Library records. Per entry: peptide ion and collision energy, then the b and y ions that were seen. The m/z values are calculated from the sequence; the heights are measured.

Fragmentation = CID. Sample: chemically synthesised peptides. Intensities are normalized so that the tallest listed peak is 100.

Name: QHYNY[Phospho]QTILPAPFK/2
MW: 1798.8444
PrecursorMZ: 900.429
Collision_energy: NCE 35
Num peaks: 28
294.181 1 y(2)
391.234 20 y(3)
429.188 2 b(3)
443.773 1 y(8)^2
462.271 2 y(4)
508.187 1 b(7)^2
559.324 73 y(5)
672.408 100 y(6)
686.339 3 y(11)^2
705.316 1 b(11)^2
753.842 5 b(12)^2
767.871 11 y(12)^2
785.492 9 y(7)
786.261 7 b(5)
827.377 11 b(13)^2
836.400 78 y(13)^2
886.540 15 y(8)
914.319 1 b(6)
1014.598 7 y(9)
1015.367 4 b(7)
1128.451 9 b(8)
1241.535 5 b(9)
1257.628 4 y(10)
1338.588 2 b(10)
1371.671 10 y(11)
1409.625 3 b(11)
1534.734 6 y(12)
1653.746 4 b(13)

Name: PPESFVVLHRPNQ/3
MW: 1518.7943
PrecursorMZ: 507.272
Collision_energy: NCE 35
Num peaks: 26
147.076 4 y(1)
195.113 1 b(2)
257.640 1 y(4)^2
261.119 2 y(2)
324.155 2 b(3)
326.170 23 y(5)^2
358.172 8 y(3)
382.712 19 y(6)^2
411.187 4 b(4)
432.246 7 y(7)^2
481.780 12 y(8)^2
514.273 15 y(4)
555.314 4 y(9)^2
558.256 9 b(5)
581.822 13 b(10)^2
598.830 7 y(10)^2
630.348 10 b(11)^2
651.332 52 y(5)
657.324 29 b(6)
663.352 6 y(11)^2
687.370 70 b(12)^2
711.878 100 y(12)^2
756.393 32 b(7)
764.416 19 y(6)
863.485 4 y(7)
869.477 12 b(8)

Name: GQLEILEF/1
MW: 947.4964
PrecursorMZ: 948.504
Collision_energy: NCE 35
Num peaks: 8
299.171 2 b(3)
428.214 5 b(4)
521.297 3 y(4)
541.298 23 b(5)
650.340 2 y(5)
654.382 42 b(6)
763.424 5 y(6)
783.425 100 b(7)

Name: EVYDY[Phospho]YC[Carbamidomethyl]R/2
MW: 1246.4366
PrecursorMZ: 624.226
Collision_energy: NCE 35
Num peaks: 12
229.118 3 b(2)
335.150 7 y(2)
392.182 1 b(3)
428.638 4 y(5)^2
498.213 16 y(3)
507.209 1 b(4)
510.170 100 y(6)^2
741.243 15 y(4)
750.238 1 b(5)
856.270 34 y(5)
1019.333 19 y(6)
1073.332 2 b(7)

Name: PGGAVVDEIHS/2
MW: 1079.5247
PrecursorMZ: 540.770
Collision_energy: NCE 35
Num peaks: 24
155.081 2 b(2)
212.103 19 b(3)
243.109 18 y(2)
283.140 49 b(4)
300.635 1 y(5)^2
356.193 15 y(3)
382.208 56 b(5)
399.703 1 y(7)^2
435.222 2 y(8)^2
463.733 2 y(9)^2
481.277 32 b(6)
485.235 25 y(4)
488.248 75 b(10)^2
492.243 2 y(10)^2
596.304 25 b(7)
600.262 41 y(5)
699.331 100 y(6)
725.346 18 b(8)
798.399 45 y(7)
838.430 35 b(9)
869.436 6 y(8)
926.458 19 y(9)
975.489 2 b(10)
983.479 26 y(10)

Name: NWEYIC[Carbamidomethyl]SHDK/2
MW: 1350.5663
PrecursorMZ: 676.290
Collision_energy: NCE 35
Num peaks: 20
262.140 5 y(2)
301.130 40 b(2)
399.199 5 y(3)
430.172 37 b(3)
461.708 2 y(7)^2
486.231 16 y(4)
526.229 3 y(8)^2
545.724 2 b(8)^2
593.235 18 b(4)
603.238 3 b(9)^2
619.269 31 y(9)^2
646.261 53 y(5)
706.320 7 b(5)
759.345 42 y(6)
866.350 3 b(6)
922.409 77 y(7)
953.382 1 b(7)
1051.451 100 y(8)
1090.441 7 b(8)
1205.468 11 b(9)

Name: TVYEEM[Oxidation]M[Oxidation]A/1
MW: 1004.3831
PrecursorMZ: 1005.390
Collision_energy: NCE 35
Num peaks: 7
384.126 25 y(3)
513.168 10 y(4)
622.272 6 b(5)
642.211 8 y(5)
769.307 24 b(6)
805.274 100 y(6)
916.343 28 b(7)

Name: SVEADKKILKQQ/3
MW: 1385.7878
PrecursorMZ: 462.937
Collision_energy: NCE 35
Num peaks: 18
187.108 6 b(2)
315.203 2 y(5)^2
316.150 3 b(3)
379.250 2 y(6)^2
403.230 2 y(3)
436.248 6 b(8)^2
443.298 18 y(7)^2
500.811 2 y(8)^2
502.214 5 b(5)
516.314 5 y(4)
536.330 6 y(9)^2
556.837 1 b(10)^2
600.851 100 y(10)^2
620.867 2 b(11)^2
629.398 4 y(5)
630.309 2 b(6)
650.385 1 y(11)^2
758.404 2 b(7)